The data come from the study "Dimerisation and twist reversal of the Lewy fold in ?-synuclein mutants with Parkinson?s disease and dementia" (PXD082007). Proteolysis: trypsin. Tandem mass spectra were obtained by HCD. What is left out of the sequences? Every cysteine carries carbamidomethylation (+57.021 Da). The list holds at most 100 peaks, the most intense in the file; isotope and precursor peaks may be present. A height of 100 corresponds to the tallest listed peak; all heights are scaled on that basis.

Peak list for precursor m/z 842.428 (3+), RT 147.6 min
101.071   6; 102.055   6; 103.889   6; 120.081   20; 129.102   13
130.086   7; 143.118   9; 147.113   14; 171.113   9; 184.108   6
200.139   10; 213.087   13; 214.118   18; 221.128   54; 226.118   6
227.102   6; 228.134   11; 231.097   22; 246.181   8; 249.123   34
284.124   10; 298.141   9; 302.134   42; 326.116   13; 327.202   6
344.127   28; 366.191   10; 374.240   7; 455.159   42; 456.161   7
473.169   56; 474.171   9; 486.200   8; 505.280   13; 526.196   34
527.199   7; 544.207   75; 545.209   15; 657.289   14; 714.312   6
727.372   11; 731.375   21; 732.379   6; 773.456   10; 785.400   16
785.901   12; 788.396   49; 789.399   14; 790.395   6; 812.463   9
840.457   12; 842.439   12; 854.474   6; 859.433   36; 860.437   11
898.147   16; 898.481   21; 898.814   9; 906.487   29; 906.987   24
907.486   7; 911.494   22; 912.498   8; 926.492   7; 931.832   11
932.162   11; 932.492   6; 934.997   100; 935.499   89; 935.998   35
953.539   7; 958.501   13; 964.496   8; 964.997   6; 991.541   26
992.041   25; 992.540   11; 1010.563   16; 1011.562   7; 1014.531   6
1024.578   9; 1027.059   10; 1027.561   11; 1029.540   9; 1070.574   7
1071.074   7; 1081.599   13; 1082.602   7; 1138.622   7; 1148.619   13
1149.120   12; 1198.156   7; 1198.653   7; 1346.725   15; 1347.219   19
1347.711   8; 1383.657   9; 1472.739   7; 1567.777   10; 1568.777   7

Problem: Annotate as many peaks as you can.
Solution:
101.07  imm. Q
102.06  imm. E
129.10  y1-18
130.09  y1-17
143.12  internal-IG-28
147.11  y1
171.11  internal-IG
200.14  internal-QV-28
213.09  internal-TE-18
226.12  internal-AGP
227.10  internal-PE
228.13  internal-QV
231.10  internal-TE
246.18  y2
284.12  internal-GPE
302.13  internal-TEA
326.12  b3-18
344.13  b3
366.19  y6(2+)
374.24  y3
455.16  b4-18
456.16  b4-18+i
473.17  b4
474.17  b4+i
486.20  internal-PEMQ
505.28  y4
526.20  b5-18
527.20  b5-18+i
544.21  b5
545.21  b5+i
657.29  b6
714.31  b7
731.38  y6
732.38  y6+i
788.40  y7
789.40  y7+i
859.43  y8
860.44  y8+i
906.49  y17(2+)
906.99  y17(2+)+i
907.49  y17(2+)+2i
926.49  y18-17(2+)
935.00  y18(2+)
935.50  y18(2+)+i
936.00  y18(2+)+2i
958.50  y9
991.54  y19(2+)
992.04  y19(2+)+i
992.54  y19(2+)+2i
1027.06  y20(2+)
1027.56  y20(2+)+i
1029.54  y10
1383.66  b13
1567.78  b15
1568.78  b15+i

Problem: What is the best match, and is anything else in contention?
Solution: [-17.0265]-QMTEAIGPSTIRDLAVAGPEMQVK (high)

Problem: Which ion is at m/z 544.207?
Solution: You are looking at b5 at m/z 544.207, which corresponds to the first 5 residues (QMTEA), charge 1+.

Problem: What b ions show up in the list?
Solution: b3, b4, b5, b6, b7, b13 and b15.